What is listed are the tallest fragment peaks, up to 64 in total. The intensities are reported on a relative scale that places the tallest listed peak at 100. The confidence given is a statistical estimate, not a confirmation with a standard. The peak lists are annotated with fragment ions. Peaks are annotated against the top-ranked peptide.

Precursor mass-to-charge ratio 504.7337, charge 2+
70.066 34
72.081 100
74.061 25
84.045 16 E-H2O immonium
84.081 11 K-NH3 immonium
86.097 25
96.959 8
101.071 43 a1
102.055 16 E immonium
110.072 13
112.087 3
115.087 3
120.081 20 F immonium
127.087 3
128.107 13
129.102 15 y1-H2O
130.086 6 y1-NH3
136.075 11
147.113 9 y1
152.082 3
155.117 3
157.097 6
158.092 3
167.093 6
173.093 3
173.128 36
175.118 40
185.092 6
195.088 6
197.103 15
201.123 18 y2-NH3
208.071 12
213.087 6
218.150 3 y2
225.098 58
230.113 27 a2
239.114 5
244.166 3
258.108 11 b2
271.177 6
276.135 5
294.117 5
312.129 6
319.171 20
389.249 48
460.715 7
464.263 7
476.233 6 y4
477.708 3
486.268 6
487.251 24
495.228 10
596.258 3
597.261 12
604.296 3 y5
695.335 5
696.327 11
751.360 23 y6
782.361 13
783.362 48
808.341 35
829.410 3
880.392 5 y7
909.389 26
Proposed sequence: [+57.0215]-AEFQEEAK
Est. probability: 0.65
Could also be: AE[+57.0215]FQEEAK (confidence 0.05)
The doubt is over which residue is modified.
Precursor neutral mass: 1007.453 Da

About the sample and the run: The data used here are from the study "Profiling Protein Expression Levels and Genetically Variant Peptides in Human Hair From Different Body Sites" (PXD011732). The specimen is from Homo sapiens. The digestion used trypsin. Fragmentation by HCD; spectra measured on Q Exactive.